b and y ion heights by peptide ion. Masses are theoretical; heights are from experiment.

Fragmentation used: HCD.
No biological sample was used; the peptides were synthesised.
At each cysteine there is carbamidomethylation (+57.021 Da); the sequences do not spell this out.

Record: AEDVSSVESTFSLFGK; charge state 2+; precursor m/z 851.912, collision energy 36
    1502.74[1%] = y14
    1387.71[1%] = y13
    1288.64[14%] = y12
    1201.61[7%] = y11
    1114.58[7%] = y10
    1015.51[19%] = y9
    886.47[15%] = y8
    799.43[7%] = y7
    698.39[13%] = y6
    589.25[2%] = b6
    551.32[24%] = y5
    502.21[3%] = b5
    464.29[15%] = y4
    415.18[7%] = b4
    351.20[34%] = y3
    316.11[100%] = b3
    204.13[21%] = y2
    201.09[44%] = b2
    147.11[5%] = y1

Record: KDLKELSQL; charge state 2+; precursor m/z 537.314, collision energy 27
    945.53[83%] = y8
    942.53[24%] = b8
    830.50[36%] = y7
    814.47[43%] = b7
    727.43[48%] = b6
    717.41[18%] = y6
    614.35[12%] = b5
    589.32[8%] = y5
    485.31[19%] = b4
    471.77[100%] = b8++
    460.28[9%] = y4
    407.74[12%] = b7++
    364.22[3%] = b6++
    357.21[25%] = b3
    347.19[22%] = y3
    260.16[27%] = y2
    244.13[19%] = b2
    132.10[16%] = y1

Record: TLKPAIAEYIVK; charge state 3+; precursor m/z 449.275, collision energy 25
    1100.64[1%] = b10
    1003.58[8%] = y9
    987.55[3%] = b9
    906.53[2%] = y8
    835.49[4%] = y7
    824.49[6%] = b8
    722.41[95%] = y6
    695.45[11%] = b7
    651.37[57%] = y5
    624.41[42%] = b6
    622.88[4%] = y11++
    566.34[50%] = y10++
    550.82[1%] = b10++
    522.33[64%] = y4
    511.32[100%] = b5
    502.29[14%] = y9++
    494.28[2%] = b9++
    440.29[1%] = b4
    418.25[4%] = y7++
    412.75[5%] = b8++
    361.71[20%] = y6++
    359.27[19%] = y3
    348.23[7%] = b7++
    343.23[4%] = b3
    326.19[2%] = y5++
    312.71[7%] = b6++
    261.67[6%] = y4++
    256.17[6%] = b5++
    246.18[35%] = y2
    220.65[1%] = b4++
    215.14[24%] = b2
    180.14[1%] = y3++
    147.11[22%] = y1

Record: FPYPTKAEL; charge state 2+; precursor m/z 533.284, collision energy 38
    821.44[19%] = y7
    658.38[100%] = y6
    561.32[22%] = y5
    460.28[17%] = y4
    329.69[12%] = y6++
    245.13[33%] = b2
    132.10[49%] = y1

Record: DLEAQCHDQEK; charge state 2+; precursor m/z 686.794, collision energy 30
    1226.47[18%] = b10
    1144.47[52%] = y9
    1097.43[12%] = b9
    1015.43[95%] = y8
    969.37[22%] = b8
    944.39[47%] = y7
    854.35[9%] = b7
    816.33[77%] = y6
    717.29[7%] = b6
    656.30[35%] = y5
    629.28[41%] = y10++
    572.74[78%] = y9++
    557.26[7%] = b5
    519.24[31%] = y4
    508.22[76%] = y8++
    472.70[9%] = y7++
    429.20[24%] = b4
    408.67[2%] = y6++
    404.21[20%] = y3
    358.16[67%] = b3
    276.16[14%] = y2
    229.12[100%] = b2
    147.11[24%] = y1

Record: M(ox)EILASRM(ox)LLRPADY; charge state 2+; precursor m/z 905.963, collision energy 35
    847.47[30%] = y7
    832.45[13%] = y14++
    817.42[11%] = b7
    815.43[35%] = b14++
    767.92[28%] = y13++
    734.38[26%] = y6
    673.87[15%] = b11++
    621.30[33%] = y5
    574.29[7%] = b5
    503.25[10%] = b4
    465.20[100%] = y4
    390.17[73%] = b3
    368.15[9%] = y3
    297.11[22%] = y2
    277.09[55%] = b2
    182.08[15%] = y1

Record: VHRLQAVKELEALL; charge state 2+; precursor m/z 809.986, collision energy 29
    1174.71[11%] = b10
    1061.62[15%] = b9
    932.58[14%] = b8
    815.49[5%] = y7
    804.48[59%] = b7
    744.44[100%] = b13++
    705.42[12%] = b6
    687.90[79%] = b12++
    687.39[11%] = y6
    652.38[43%] = b11++
    634.38[15%] = b5
    587.86[23%] = b10++
    531.31[19%] = b9++
    393.24[7%] = b3
    245.19[5%] = y2
    237.13[10%] = b2
    132.10[3%] = y1

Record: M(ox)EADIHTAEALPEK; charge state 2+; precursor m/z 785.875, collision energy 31
    1198.54[26%] = b11
    1108.60[4%] = y10
    1085.46[28%] = b10
    1014.42[8%] = b9
    995.52[32%] = y9
    858.46[25%] = y8
    814.34[7%] = b7
    757.41[14%] = y7
    713.29[14%] = b6
    647.84[8%] = y12++
    543.23[6%] = b10++
    486.29[6%] = y4
    463.15[19%] = b4
    373.21[100%] = y3
    277.09[8%] = b2
    276.16[6%] = y2
    147.11[25%] = y1

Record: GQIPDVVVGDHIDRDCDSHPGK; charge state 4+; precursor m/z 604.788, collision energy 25
    1010.96[1%] = y18++
    953.45[3%] = y17++
    903.91[6%] = y16++
    854.38[6%] = y15++
    804.84[5%] = y14++
    744.36[24%] = y20+++
    718.82[3%] = y12++
    706.66[100%] = y19+++
    674.31[3%] = y18+++
    635.97[2%] = y17+++
    602.94[1%] = y16+++
    592.95[5%] = b16+++
    536.24[1%] = y9++
    301.19[5%] = y3
    299.17[9%] = b3
    186.09[39%] = b2
    147.11[3%] = y1

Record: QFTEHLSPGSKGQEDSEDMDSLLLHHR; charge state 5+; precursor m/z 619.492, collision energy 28
    990.55[6%] = y8
    941.42[7%] = y16++
    848.88[5%] = y14++
    843.40[4%] = b7
    817.72[6%] = y22+++
    784.36[7%] = y13++
    780.03[34%] = y21+++
    756.37[8%] = b6
    751.02[100%] = y20+++
    726.85[19%] = y12++
    718.67[15%] = y19+++
    699.66[8%] = y18+++
    683.33[15%] = y11++
    675.40[24%] = y5
    643.28[8%] = b5
    618.81[44%] = y10++
    562.32[43%] = y4
    561.30[28%] = y9++
    495.78[25%] = y8++
    449.24[40%] = y3
    438.26[29%] = y7++
    422.20[8%] = b7++
    394.75[7%] = y6++
    338.21[10%] = y5++
    322.15[5%] = b5++
    312.18[25%] = y2
    281.66[8%] = y4++
    276.13[4%] = b2
    225.12[11%] = y3++
    175.12[20%] = y1

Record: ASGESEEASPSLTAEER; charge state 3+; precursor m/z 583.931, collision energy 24
    902.46[49%] = y8
    848.33[55%] = b9
    805.41[15%] = y7
    761.29[62%] = b8
    703.33[27%] = y13++
    690.26[53%] = b7
    605.29[51%] = y5
    561.22[26%] = b6
    530.77[14%] = y10++
    495.25[26%] = y9++
    451.73[100%] = y8++
    433.20[25%] = y3
    432.17[23%] = b5
    345.14[91%] = b4
    304.16[18%] = y2
    159.08[97%] = b2